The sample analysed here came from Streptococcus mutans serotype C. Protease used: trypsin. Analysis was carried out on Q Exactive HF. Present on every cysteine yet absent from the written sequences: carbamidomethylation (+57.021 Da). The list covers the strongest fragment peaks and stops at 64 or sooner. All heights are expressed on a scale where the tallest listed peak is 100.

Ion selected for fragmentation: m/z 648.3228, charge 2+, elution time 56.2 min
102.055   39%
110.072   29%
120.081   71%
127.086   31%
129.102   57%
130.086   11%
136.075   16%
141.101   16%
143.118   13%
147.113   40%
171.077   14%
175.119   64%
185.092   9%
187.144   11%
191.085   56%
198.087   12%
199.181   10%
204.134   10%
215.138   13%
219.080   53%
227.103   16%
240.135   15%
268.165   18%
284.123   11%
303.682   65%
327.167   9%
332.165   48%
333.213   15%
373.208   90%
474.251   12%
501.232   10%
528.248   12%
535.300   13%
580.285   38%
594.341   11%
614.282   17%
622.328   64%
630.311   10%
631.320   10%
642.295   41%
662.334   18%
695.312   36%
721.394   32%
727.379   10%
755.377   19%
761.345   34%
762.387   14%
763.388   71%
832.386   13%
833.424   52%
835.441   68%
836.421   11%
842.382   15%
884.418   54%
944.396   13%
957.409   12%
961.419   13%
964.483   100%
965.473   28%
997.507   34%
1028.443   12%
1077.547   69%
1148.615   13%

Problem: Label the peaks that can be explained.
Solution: 175.119 -> y(1), 535.300 -> y(4), 622.328 -> y(5), 721.394 -> y(6), 835.441 -> y(7), 964.483 -> y(8), 1077.547 -> y(9), 1148.615 -> y(10), 219.080 -> b(2), 332.165 -> b(3), 761.345 -> b(7), 268.165 -> b(3)-CH4SO, 191.085 -> a(2), 102.055 -> immonium E, 120.081 -> immonium F

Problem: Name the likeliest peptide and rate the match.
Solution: M[Oxidation]ALENVSVNFR, 0.99

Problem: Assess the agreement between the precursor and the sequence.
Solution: Theoretical m/z = 648.3243, thus error = -2.3 ppm.

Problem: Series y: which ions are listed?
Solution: y1, y4, y5, y6, y7, y8, y9 and y10.

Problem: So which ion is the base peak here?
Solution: The peak at m/z 964.483 is the ion y(8), which here means the last 8 residues (ENVSVNFR), charge 1+.

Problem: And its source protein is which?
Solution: ATP-binding cassette domain-containing protein (IGS65_001580, A0AAX1K491), residues 19 to 29; the same sequence is also encoded elsewhere (other genes: 1).